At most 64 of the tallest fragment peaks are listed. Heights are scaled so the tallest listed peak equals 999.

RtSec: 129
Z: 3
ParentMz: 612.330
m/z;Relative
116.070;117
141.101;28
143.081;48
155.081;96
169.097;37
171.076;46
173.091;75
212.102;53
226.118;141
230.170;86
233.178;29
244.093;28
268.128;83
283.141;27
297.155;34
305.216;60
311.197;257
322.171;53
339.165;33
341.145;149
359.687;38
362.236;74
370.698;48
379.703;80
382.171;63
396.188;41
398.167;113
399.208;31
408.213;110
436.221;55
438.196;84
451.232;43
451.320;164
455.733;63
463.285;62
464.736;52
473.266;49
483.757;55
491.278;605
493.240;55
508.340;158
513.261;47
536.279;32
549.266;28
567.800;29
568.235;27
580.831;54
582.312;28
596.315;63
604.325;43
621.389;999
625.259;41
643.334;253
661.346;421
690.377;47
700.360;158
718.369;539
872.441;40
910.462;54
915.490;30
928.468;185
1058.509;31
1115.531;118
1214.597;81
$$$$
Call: (tmtpro)-GEP(ox)GGPGADGVP(ox)GK(tmtpro) [0.90]
Formula: C66[13C]14H129N17[15N]4O27
Monoisotopic mass: 1833.9718 Da
Intensity explained: 72%
Protein match: Collagen alpha-1(III) chain (COL3A1, P02461)
Position in protein: 744-757
Taxon: Homo sapiens
Peak identities: 451.320: y1 | 508.340: y2 | 621.389: y3 | 311.197: y3++ | 362.236: b1 | 491.278: b2 | 604.325: b3 | 661.346: b4 | 718.369: b5 | 872.441: b7 | 1058.509: b9 | 1115.531: b10 | 1214.597: b11 | 473.266: b2-H2O | 643.334: b4-H2O | 700.360: b5-H2O | 463.285: a2 | 690.377: a5 | 143.081: internal-P(ox)G-CO | 155.081: internal-GP | 171.076: internal-P(ox)G | 212.102: internal-GGP | 226.118: internal-PGA | 244.093: internal-GAD | 283.141: internal-GPGA | 341.145: internal-PGAD | 382.171: internal-P(ox)GGPG | 398.167: internal-PGADG | 305.216: cleaved tag

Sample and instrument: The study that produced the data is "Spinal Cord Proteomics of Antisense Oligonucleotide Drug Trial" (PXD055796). The sample under study is from Homo sapiens. Recorded for this sample: run type: fraction series; material: spinal cord tissue; extract: high-pH reversed-phase peptide fraction; fraction: 55. Proteolytic enzyme: trypsin. The fragmentation method was HCD, and the measurements were made on Orbitrap Astral.